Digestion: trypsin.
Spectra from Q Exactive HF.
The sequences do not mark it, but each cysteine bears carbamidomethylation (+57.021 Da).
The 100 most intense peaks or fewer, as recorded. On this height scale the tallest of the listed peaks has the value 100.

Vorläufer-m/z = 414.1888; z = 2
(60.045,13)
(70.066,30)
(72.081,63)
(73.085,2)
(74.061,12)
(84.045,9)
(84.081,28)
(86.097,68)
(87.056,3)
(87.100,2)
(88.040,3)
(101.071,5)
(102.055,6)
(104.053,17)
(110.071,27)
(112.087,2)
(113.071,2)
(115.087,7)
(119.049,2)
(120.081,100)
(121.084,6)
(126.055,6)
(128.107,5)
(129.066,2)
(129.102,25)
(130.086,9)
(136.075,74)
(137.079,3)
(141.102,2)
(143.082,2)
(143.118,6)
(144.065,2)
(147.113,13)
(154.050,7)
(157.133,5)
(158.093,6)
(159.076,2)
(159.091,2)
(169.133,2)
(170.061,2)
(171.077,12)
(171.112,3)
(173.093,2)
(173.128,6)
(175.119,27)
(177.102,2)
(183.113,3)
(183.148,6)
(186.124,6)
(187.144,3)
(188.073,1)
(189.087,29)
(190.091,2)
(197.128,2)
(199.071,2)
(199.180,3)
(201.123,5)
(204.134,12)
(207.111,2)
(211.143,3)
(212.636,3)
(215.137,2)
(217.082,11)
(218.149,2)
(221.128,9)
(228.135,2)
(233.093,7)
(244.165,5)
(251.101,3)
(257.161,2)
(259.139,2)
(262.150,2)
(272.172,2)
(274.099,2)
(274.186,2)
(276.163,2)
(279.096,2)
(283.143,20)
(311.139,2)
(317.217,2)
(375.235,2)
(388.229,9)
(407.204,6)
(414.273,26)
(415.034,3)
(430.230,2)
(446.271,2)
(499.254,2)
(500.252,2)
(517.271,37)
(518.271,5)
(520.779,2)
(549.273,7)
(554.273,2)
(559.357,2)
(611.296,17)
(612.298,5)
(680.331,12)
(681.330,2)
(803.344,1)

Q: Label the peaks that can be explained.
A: 175.12 y1 +R | 276.16 y2 +T | 407.20 y3 +M | 554.27 y4 +F | 611.30 y5 +G | 217.08 b2 +SE | 274.10 b3 +G | 158.09 y1-NH3 | 259.14 y2-NH3 | 199.07 b2-H2O | 60.05 a1 | 189.09 a2 | 74.06 imm T | 84.05 imm E-H2O | 102.06 imm E | 104.05 imm M | 112.09 imm R-NH3 | 120.08 imm F | 121.08 imm F M+1 | 190.09 a2 M+1 | 612.30 y5 M+1

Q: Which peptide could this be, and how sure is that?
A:
#1 SEGFMTR | near certain

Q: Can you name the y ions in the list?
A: y1, y2, y3, y4 and y5.

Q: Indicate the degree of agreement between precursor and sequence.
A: The computed m/z is 414.1894; the error is therefore -1.6 ppm.

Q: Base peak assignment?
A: The ion imm F gives the peak at m/z 120.081; it corresponds to the immonium ion of phenylalanine.

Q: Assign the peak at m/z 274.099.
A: At m/z 274.099 the ion is b3, which denotes the first 3 residues (SEG), charge 1+.